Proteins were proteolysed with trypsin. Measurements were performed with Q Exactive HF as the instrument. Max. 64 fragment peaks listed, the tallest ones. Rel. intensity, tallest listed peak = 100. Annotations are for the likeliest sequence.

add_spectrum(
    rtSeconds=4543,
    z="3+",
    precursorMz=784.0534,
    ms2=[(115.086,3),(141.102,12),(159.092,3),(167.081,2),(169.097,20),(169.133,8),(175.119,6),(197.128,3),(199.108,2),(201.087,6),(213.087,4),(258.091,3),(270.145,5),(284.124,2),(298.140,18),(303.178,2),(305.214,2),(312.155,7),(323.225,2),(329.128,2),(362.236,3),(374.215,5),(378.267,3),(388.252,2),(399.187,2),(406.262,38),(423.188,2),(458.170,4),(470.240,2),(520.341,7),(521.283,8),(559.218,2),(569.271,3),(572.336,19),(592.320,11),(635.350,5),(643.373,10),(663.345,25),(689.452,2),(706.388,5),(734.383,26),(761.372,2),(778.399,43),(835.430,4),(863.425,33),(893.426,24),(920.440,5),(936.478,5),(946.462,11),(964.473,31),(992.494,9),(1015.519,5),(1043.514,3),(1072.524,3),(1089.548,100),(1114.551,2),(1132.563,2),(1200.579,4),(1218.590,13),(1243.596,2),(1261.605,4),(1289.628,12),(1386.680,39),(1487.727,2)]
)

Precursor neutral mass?
Taking the proton mass 1.00728 off the m/z and then multiplying by 3 gives 2349.138 Da.

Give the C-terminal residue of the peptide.
R, that is, arginine.

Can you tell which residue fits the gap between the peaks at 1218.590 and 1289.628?
It works out to 71.038, which fits alanine (A) (residue mass 71.037).

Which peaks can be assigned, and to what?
{"y1": 175.119, "y2": 303.178, "y3": 374.215, "y4": 521.283, "y5": 592.320, "y6": 778.399, "y7": 893.426, "y8": 992.494, "y9": 1089.548, "y10": 1218.590, "y11": 1289.628, "y12": 1386.680, "y13": 1487.727, "b1": 406.262, "b3": 663.345, "b4": 734.383, "b5": 863.425, "b6": 964.473, "b8": 1132.563, "b9": 1261.605, "y6-NH3": 761.372, "y9-NH3": 1072.524, "y10-H2O": 1200.579, "b6-H2O": 946.462, "b7-H2O": 1043.514, "b8-H2O": 1114.551, "b9-H2O": 1243.596, "a1": 378.267, "a3": 635.350, "a4": 706.388, "a5": 835.430, "a6": 936.478, "int(PA-CO)": 141.102, "int(PA)": 169.097, "int(PV-CO)": 169.133, "int(PV)": 197.128, "int(TP)": 199.108, "int(AE)": 201.087, "int(PC(cam))": 258.091, "int(TPA)": 270.145, "int(PAE)": 298.140, "int(PVD)": 312.155, "int(PC(cam)A)": 329.128, "int(AETP)": 399.187, "int(PC(cam)AE)": 458.170, "int(PC(cam)AET)": 559.218, "int(PVDWA)": 569.271, "Imm-W": 159.092, "whole tag": 305.214}

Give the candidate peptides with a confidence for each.
(tmtpro)-TPC(cam)AETPAEPVDWAFAQR [99%]

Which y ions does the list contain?
y1, y2, y3, y4, y5, y6, y7, y8, y9, y10, y11, y12 and y13.